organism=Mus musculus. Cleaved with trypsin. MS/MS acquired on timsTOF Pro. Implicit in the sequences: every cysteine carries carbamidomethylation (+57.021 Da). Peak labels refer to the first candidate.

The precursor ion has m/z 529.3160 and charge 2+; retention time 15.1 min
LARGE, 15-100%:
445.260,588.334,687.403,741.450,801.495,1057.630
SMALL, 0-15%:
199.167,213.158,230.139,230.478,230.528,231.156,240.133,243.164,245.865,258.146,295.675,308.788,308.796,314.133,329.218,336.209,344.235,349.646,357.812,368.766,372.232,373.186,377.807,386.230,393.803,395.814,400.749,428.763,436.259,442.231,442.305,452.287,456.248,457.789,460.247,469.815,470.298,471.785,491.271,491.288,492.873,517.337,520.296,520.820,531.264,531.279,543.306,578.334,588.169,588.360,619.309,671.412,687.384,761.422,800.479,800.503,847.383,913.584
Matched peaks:
491.29	y4+
588.33	y5+
687.40	y6+
800.48	y7+
400.75	y7++
913.58	y8+
258.15	b3+
470.30	b5+
240.13	b3-H2O+
452.29	b5-H2O+
442.31	a5+
1057.63	precursor+
314.13	int. PSE
442.23	int. PSEK
Interpretation: SGILVPSEKK
Est. probability: 0.99
Elemental formula: C47H84N12O15
Share of listed intensity explained: 49%
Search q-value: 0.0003
Neutral mass: 1056.617 Da
Residues whose order the peaks leave open: S1-G2, S7-K10